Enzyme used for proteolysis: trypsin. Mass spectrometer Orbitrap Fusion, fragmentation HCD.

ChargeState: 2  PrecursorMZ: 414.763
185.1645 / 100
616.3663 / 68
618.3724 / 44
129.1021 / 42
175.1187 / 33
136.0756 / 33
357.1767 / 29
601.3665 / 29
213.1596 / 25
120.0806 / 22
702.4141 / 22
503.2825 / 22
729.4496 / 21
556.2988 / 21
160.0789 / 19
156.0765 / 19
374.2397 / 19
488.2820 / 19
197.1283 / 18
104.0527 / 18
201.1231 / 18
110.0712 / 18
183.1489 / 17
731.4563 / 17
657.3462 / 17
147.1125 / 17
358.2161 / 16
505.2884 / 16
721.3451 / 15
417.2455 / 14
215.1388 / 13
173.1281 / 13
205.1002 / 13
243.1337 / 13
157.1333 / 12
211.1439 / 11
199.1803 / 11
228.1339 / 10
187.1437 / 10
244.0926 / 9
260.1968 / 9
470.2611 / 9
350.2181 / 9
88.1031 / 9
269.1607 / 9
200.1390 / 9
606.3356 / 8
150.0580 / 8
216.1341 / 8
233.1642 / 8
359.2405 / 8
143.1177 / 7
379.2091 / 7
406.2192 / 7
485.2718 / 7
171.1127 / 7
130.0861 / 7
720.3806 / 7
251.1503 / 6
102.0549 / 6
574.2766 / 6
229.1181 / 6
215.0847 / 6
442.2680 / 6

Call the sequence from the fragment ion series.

The precursor at m/z 414.763 with charge 2+ has a neutral mass of 827.511 Da.

y ladder (C-terminus first), start = water + proton (19.018):
y1 147.1125: +128.0947 = K
y2 260.1968: +113.0843 = L/I
y3 374.2397: +114.0429 = N
y4 503.2825: +129.0428 = E
y5 616.3663: +113.0838 = L/I
y6 729.4496: +113.0833 = L/I
The gap from the last y ion to the whole peptide (MH+) is 99.07, which corresponds to V

The spectrum is assigned to VLIENLK, calculated mass 827.512 Da. The mass differences alone cannot distinguish L from I.

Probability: 0.90
Competing matches: VLLENIK (prob. 0.05)
What each peak is under the best match:
- 102.0549: E immonium
- 129.1021: y1-H2O
- 130.0861: y1-NH3
- 147.1125: y1
- 185.1645: a2
- 213.1596: b2
- 260.1968: y2
- 357.1767: int. IEN
- 374.2397: y3
- 470.2611: int. LIEN
- 485.2718: y4-H2O
- 503.2825: y4
- 616.3663: y5
- 729.4496: y6